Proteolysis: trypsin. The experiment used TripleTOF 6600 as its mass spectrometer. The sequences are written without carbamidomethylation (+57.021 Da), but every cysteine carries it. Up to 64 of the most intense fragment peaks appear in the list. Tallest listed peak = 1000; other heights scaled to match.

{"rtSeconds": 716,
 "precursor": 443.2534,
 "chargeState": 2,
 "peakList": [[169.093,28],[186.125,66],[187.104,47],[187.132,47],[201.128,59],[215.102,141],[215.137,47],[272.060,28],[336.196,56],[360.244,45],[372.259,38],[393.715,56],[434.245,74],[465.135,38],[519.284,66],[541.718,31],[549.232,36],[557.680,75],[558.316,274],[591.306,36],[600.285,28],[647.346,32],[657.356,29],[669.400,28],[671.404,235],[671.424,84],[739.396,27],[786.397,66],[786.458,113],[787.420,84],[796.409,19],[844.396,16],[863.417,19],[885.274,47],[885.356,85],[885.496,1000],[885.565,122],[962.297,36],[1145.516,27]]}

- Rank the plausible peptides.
  VDLGEKPK
Conf.: very strong

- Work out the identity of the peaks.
  885.496: prec+, 558.316: y5+, 671.404: y6+, 215.102: b2+, 434.245: prec-H2O++, 393.715: y7++, 187.104: a2+, 372.259: y3+, 739.396: b7+

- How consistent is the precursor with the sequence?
  Theoretical m/z = 443.2556, thus error = -5.1 ppm.